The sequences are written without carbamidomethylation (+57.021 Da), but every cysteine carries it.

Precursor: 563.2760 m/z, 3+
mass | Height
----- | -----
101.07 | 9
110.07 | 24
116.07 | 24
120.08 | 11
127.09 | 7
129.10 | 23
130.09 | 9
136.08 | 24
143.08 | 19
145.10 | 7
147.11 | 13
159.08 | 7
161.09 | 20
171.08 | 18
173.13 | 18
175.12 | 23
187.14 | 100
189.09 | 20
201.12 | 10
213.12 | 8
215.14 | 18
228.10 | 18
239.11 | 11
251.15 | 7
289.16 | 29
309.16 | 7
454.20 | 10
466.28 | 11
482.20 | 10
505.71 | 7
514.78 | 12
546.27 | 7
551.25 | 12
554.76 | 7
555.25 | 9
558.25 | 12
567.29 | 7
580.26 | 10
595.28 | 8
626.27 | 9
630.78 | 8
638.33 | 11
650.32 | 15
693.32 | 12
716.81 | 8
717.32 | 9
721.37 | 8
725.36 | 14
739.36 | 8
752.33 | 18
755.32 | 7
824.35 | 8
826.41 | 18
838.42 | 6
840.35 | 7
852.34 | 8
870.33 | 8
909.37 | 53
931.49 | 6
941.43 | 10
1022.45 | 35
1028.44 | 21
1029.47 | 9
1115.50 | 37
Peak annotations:
* 175.12 = y1 +R
* 466.28 = y3 +YK
* 638.33 = y5 +GD
* 725.36 = y6 +S
* 826.41 = y7 +T
* 941.43 = y8 +D
* 1115.50 = y10 +SS
* 558.25 = y10 2+
* 215.14 = b2 +TL
* 187.14 = a2
* 136.08 = Y immonium
Call: TLGTSISSDTSGDYKR
How sure: 99%
Modified residues: none | Formula: C69H114N20O29 | Protein: Annexin (DPMN_036687, A0A9D4RP24) | Location: 308-323 | Neutral mass: 1686.806 Da | Residues the ladder does not order: T1-L2, G3-I6, G12-D13, Y14-K15

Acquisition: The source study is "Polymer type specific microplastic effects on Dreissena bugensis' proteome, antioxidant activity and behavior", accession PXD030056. The sample analysed here came from Dreissena rostriformis bugensis. Sample details: material: digestive gland. Proteins were digested with trypsin. Instrument | Q Exactive HF-X.